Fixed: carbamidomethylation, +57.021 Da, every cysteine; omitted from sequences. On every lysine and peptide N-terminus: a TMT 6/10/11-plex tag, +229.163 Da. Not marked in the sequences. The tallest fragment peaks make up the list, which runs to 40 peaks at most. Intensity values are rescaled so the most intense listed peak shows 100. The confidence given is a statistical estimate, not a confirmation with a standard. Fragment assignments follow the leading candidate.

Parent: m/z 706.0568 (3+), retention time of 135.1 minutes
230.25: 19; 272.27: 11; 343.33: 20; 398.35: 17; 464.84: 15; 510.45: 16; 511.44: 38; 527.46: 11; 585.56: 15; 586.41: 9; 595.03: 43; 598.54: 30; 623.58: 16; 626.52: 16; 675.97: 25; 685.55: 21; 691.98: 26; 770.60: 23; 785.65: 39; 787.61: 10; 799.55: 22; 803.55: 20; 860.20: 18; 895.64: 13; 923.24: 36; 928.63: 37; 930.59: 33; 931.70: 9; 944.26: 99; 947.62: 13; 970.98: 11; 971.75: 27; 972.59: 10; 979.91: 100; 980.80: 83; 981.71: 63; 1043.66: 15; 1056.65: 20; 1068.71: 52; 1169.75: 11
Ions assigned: y2 272.27, b5++ 343.33, b2 398.35, b7++ 464.84, y4-NH3 510.45, b3 511.44, y4 527.46, b9++ 585.56, y9++ 595.03, b4 598.54, b5 685.55, y6-NH3 770.60, y6 787.61, b6 799.55, y13++ 803.55, y14++ 860.20, y15++ 895.64, b14++ 923.24, b7 928.63, y7-NH3 930.59, y7-NH3 13C 931.70, y7 947.62, b15++ 971.75, y8-NH3 1043.66, b8 1056.65, b9 1169.75
Rank 1: PALSSNEQLCFLVRPR
Conf.: 0.99
Modifications: only the fixed ones | Elemental formula: C90[13C]4H155N26[15N]O26S | Calculated mass: 2115.1462 Da | Intensity explained: 49% | Bond coverage: 13 of 15 | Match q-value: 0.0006 | Protein: Vacuolar protein sorting-associated protein 33B (VPS33B, Q9H267) | Residues: 73-88 | Species: Homo sapiens | Observed mass: 2115.149 Da

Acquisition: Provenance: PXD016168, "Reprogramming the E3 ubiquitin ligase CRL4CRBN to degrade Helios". Derived from Homo sapiens. Sample details: run type: fraction series; strain: Jurkat; material: cells; health: T-cell acute lymphoblastic leukemia cell line; time: 4 hours; tmt channels: vehicle (DMSO) x3, ALV1 1 µM, ALV2 1 µM; fraction: 19. Digested with trypsin. Mass spectrometer: Orbitrap Fusion Lumos. Fragmentation method: CID. MS2 resolution: low (0.5 m/z tolerance).